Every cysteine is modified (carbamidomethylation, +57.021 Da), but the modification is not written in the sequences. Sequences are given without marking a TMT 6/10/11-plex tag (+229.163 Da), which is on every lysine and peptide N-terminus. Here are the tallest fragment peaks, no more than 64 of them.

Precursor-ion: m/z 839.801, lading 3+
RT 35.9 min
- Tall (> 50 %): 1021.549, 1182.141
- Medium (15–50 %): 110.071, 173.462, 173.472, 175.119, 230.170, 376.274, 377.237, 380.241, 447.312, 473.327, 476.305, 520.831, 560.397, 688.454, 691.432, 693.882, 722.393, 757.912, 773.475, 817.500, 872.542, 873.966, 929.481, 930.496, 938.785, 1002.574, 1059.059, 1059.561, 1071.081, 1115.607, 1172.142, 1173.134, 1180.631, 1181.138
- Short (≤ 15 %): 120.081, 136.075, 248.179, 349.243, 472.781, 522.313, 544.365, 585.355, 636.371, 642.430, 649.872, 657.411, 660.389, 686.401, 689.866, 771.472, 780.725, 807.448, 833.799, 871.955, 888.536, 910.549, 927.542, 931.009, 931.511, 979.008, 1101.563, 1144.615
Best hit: FVPSLVMSEEEIREGLAILR, probability 99%
Modified residues: only the fixed ones | Chemical formula: C110[13C]4H190N27[15N]O33S | Calculated monoisotopic mass: 2516.3875 Da | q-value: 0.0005 | Taxon: Chaetomium thermophilum | Residues the ladder does not order: P3-S4, S8-E9, I12-R13, G15-A17
Assigned peaks: {"120.08": "imm F", "175.12": "y1", "230.17": "intact tag", "349.24": "a1", "377.24": "b1", "476.31": "b2", "520.83": "y9²⁺", "585.36": "y10²⁺", "642.43": "y6", "649.87": "y11²⁺", "660.39": "b4", "757.91": "y13²⁺", "771.47": "y7", "773.48": "b5", "833.80": "precursor-H2O³⁺", "872.54": "b6", "873.97": "b13²⁺", "910.55": "y8-NH3", "929.48": "b14-H2O²⁺", "1021.55": "y18²⁺", "1059.06": "b17²⁺", "1059.56": "b17²⁺ 13C", "1071.08": "y19²⁺", "1115.61": "b18²⁺", "1172.14": "b19²⁺"}

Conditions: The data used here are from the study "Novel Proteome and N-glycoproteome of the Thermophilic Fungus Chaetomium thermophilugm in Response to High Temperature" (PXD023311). organism=Thermochaetoides thermophila. Recorded for this sample: strain: CGMCC 3.17990; material: mycelium; medium: CCM medium; time: 3 days growth; temperature: 30, 50 and 55 °C mixed in one TMT set; fraction: 12. Peptides were produced with trypsin as the protease. Which instrument and fragmentation? Q Exactive Plus and HCD.